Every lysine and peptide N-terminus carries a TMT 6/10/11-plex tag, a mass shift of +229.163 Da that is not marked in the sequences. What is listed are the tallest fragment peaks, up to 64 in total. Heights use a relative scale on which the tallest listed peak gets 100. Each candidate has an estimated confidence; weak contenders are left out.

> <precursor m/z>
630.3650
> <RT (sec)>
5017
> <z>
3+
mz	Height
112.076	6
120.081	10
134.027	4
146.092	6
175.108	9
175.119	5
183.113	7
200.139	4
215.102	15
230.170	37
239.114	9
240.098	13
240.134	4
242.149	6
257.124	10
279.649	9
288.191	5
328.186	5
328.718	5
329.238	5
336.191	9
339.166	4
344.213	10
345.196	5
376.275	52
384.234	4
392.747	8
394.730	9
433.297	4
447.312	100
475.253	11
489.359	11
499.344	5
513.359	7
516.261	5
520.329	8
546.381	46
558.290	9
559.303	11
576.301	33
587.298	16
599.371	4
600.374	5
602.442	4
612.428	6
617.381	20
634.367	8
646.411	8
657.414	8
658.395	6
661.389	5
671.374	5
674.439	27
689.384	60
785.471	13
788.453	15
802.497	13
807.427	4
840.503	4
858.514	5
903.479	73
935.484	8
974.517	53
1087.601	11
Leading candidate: NMTLVDAIQQVAK (near certain, 99%)
Mods: only the fixed ones; Monoisotopic mass: 1888.0858 Da; Share of listed intensity explained: 67%; Bond coverage: 12 of 12; From protein: Dual specificity phosphatase 29 (DUSP29, P0C592); Taxon: Equus caballus; Order not shown by the fragments: none
Peak identities:
215.102,VD internal
230.170,tag ion
242.149,IQ internal
257.124,QQ internal
328.186,LVD internal
344.213,b1
376.275,y1
447.312,y2
475.253,b2
546.381,y3
558.290,b3-H2O
576.301,b3
661.389,a4
671.374,b4-H2O
674.439,y4
689.384,b4
785.471,y5-NH3
788.453,b5
802.497,y5
903.479,b6
974.517,b7
1087.601,b8

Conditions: The sample was obtained from Equus caballus. Experimental condition: strain: Warmblood; material: gluteus medius muscle; mixed groups: myofibrillar myopathy and control horses in one TMT10 set; extract: RIPA buffer protein extract, tryptic peptides. Digest: trypsin. Tandem mass spectra were obtained on Q Exactive HF.